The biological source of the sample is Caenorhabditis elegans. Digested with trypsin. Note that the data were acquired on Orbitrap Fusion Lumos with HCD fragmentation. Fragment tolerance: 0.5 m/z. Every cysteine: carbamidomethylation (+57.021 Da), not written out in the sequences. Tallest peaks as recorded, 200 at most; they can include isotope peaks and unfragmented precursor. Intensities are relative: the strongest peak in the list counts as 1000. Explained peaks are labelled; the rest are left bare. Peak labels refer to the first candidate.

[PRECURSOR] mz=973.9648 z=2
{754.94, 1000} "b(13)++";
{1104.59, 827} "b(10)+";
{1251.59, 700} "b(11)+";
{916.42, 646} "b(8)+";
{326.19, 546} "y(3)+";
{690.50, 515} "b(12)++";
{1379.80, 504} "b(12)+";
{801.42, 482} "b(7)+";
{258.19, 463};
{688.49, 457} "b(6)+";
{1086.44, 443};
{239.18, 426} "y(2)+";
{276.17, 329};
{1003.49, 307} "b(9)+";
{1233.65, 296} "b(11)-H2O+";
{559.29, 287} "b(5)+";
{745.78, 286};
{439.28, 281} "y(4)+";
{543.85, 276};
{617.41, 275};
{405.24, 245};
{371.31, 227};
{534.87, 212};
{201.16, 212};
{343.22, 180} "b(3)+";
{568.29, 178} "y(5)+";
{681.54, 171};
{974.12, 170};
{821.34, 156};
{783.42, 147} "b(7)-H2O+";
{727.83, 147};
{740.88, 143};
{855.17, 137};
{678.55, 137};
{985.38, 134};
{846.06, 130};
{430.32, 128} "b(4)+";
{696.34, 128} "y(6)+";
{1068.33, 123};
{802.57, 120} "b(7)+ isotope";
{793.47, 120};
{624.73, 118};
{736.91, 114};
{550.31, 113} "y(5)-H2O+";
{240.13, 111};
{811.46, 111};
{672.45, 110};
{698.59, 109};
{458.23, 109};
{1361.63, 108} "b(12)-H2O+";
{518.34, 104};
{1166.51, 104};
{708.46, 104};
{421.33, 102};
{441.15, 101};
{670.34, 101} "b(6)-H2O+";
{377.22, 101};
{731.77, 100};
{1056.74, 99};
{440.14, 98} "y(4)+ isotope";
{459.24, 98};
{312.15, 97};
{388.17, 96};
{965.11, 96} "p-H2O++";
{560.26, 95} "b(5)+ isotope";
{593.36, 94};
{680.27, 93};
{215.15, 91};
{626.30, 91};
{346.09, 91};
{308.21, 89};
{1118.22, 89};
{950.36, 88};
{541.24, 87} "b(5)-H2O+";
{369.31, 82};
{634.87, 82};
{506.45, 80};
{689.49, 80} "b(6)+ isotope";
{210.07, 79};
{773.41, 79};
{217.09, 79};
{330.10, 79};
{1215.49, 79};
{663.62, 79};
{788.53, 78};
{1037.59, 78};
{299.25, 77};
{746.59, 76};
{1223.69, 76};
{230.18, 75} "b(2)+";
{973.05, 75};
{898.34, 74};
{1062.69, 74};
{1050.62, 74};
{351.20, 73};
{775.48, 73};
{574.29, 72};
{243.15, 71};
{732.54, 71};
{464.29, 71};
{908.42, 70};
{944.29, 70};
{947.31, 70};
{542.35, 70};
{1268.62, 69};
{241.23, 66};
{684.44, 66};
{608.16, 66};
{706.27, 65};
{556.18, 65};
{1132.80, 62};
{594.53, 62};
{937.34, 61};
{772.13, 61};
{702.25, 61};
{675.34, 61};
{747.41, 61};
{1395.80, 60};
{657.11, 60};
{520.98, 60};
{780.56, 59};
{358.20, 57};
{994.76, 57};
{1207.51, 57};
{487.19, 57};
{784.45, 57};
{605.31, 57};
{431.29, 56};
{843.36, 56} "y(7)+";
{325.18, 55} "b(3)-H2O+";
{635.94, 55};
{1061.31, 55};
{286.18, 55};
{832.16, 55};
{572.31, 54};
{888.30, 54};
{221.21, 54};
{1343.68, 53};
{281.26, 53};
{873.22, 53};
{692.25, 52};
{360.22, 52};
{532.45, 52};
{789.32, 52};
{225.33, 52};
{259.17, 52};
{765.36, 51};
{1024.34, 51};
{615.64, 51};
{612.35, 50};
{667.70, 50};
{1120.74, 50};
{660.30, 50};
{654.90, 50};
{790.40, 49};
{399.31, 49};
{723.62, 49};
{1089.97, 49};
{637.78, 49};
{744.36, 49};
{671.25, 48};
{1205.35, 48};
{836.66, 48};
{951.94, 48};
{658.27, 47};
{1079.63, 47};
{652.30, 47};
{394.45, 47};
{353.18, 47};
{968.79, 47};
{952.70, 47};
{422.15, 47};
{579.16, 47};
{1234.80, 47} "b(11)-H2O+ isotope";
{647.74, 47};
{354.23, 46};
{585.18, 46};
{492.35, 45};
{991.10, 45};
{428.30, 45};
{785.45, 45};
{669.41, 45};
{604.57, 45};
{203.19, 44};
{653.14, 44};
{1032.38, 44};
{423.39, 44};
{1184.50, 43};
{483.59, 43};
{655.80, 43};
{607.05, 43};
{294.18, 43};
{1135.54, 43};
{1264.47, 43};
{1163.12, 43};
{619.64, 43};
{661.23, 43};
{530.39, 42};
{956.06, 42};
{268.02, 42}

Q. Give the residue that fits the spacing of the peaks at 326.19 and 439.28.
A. Delta = 113.09; match: leucine or isoleucine (L/I) (residue mass 113.08).

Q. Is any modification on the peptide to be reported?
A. No modification to report.

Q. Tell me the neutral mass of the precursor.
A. From (m/z − 1.00728) × 2 we get 1945.915 Da.

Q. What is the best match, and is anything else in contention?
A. KTISEELDSTFQELSGY
Confidence: 99%

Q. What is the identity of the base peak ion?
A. mz=754.94; ion=b(13)++; description=the first 13 residues (KTISEELDSTFQE), charge 2+